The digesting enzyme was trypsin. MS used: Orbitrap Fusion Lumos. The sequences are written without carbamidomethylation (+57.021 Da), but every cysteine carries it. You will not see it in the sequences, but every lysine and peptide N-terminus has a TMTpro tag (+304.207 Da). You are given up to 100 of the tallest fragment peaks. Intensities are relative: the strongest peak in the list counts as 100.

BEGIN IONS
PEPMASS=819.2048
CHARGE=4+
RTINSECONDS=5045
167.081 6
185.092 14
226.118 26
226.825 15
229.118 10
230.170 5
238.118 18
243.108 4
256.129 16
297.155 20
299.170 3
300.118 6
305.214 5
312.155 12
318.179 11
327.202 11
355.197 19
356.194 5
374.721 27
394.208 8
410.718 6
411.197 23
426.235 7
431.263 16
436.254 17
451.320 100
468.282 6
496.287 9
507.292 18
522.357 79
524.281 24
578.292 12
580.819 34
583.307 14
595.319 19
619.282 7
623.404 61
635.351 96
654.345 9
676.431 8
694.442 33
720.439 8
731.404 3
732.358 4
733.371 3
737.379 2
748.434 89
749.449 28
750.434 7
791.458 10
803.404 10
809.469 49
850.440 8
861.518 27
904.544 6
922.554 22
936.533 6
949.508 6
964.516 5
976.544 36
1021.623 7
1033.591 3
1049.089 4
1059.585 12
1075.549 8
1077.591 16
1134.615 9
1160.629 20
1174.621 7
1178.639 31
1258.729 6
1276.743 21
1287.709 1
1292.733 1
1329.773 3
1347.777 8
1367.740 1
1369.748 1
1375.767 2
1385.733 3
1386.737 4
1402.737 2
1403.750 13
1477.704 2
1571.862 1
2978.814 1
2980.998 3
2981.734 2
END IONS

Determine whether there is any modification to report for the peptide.
No modifications to list.

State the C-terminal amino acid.
Lysine, i.e. K.

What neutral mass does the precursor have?
3272.790 Da = 4 × (m/z − 1.00728).

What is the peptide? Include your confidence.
{"MAQILDTTPQPAQNIAPSAVIDATAK": "99%"}

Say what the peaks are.
451.320 [y1]; 635.351 [b3]; 748.434 [b4]; 522.357 [y2]; 623.404 [y3]; 809.469 [y5]; 976.544 [b6]; 694.442 [y4]; 1178.639 [b8]; 861.518 [b5]; 226.118 [internal PQ]; 524.281 [internal PAQNI]; 411.197 [internal PAQN]; 922.554 [y6]; 1276.743 [y10]; 1160.629 [b8-H2O]; 297.155 [internal QPA]; 355.197 [internal PSAV]; 595.319 [internal PAQNIA]; 507.292 [b2]; 238.118 [internal APS-H2O]; 436.254 [b1]; 1077.591 [b7]; 256.129 [internal APS]; 583.307 [internal PSAVID]; 185.092 [internal PS]; 1403.750 [b10]; 1059.585 [b7-H2O]; 791.458 [y5-H2O]; 229.118 [internal LD]; 1347.777 [y11]; 394.208 [internal PQPA]; 676.431 [y4-H2O]; 720.439 [a4]; 1021.623 [y7]; 904.544 [y6-H2O]; 468.282 [internal PSAVI]; 167.081 [internal PS-H2O]; 1258.729 [y10-H2O]; 305.214 [tag ion]; 356.194 [internal QNI]; 243.108 [internal QN]; 1386.737 [b10-NH3]; 299.170 [internal NIA]; 731.404 [b4-NH3]; 1385.733 [b10-H2O]; 1329.773 [y11-H2O]

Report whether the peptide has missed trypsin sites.
It has none.

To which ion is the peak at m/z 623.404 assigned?
The peak at m/z 623.404 comes from y3, that is, the last 3 residues (TAK), charge 1+.

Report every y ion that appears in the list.
y1, y2, y3, y4, y5, y6, y7, y10 and y11.

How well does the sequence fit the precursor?
m/z calculated: 819.2057. Resulting error: -1.1 ppm.